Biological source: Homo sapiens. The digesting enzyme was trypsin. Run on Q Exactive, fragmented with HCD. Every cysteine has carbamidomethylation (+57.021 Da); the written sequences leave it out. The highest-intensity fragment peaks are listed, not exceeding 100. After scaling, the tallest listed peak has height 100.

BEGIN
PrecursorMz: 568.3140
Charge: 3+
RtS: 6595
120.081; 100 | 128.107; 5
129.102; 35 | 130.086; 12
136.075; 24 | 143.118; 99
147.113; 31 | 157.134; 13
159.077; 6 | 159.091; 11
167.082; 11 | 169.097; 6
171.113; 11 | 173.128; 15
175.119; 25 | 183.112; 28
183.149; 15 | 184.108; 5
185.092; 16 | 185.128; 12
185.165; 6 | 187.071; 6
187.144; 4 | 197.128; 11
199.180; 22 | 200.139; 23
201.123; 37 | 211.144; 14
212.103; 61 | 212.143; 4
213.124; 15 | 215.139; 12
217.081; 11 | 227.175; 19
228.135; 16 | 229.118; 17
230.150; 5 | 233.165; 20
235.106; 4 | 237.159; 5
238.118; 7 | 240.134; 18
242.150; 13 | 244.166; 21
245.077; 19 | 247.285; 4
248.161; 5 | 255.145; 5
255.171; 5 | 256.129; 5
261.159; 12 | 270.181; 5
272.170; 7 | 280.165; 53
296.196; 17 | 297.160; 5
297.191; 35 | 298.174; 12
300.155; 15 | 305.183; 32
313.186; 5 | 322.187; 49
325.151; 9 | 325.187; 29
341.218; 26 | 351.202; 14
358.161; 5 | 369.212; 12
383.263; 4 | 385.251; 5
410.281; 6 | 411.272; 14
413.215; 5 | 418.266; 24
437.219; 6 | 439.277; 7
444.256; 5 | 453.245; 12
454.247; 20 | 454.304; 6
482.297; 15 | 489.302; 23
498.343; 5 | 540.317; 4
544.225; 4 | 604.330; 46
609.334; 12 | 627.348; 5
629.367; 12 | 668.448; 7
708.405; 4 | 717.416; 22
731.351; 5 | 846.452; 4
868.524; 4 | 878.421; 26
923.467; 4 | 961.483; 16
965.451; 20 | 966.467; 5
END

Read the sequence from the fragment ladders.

The precursor ion (m/z 568.3140, charge 3+) has a neutral mass of 1701.920 Da.

y ions, from the C-terminus, starting at water plus a proton (19.018):
y1 147.113: +128.095 = K
y2 248.161: +101.048 = T
y3 305.183: +57.022 = G
y4 418.266: +113.083 = L/I
y5 489.302: +71.036 = A
y6 604.330: +115.028 = D
y7 717.416: +113.086 = L/I
y8 846.452: +129.036 = E
y9 961.483: +115.031 = D
Intact peptide (MH+) less the final y ion: 741.44 = unidentified residues

For the b series, read from the N-terminus and start from a proton (1.007):
b2 169.097: +168.090 = possibly A + P (order not shown)
b3 256.129: +87.032 = S
b4 369.212: +113.083 = L/I
b5 482.297: +113.085 = L/I
b6 629.367: +147.070 = F

Given the precursor mass, the b ion at 629.367 and the y ion at 961.483 break bonds that are 113.08 apart: L/I

Sequence with mass gaps: [gap 168.090]SLLFLDELDALGTK. Mass does not tell L from I, so L stands for either.

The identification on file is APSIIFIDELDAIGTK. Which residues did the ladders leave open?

- AP: calculated 168.090, observed 168.090
The whole peptide comes to 1701.919 Da, against 1701.920 measured.

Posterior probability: 99%
Fragment ions: 120.081 F immonium, 280.165 int(PSI-H2O), 604.330 y(6), 201.123 y(4)-NH3++, 129.102 y(1)-H2O, 305.183 y(3), 147.113 y(1), 341.218 a(4), 418.266 y(4), 489.302 y(5), 717.416 y(7), 961.483 y(9), 228.135 a(3), 482.297 b(5), 300.155 int(LDA), 351.202 b(4)-H2O, 242.150 int(AIG), 298.174 int(PSI), 369.212 b(4), 629.367 b(6), 130.086 y(1)-NH3, 238.118 b(3)-H2O, 454.304 a(5), 169.097 b(2), 248.161 y(2), 256.129 b(3), 230.150 y(2)-H2O, 358.161 int(IDE), 846.452 y(8)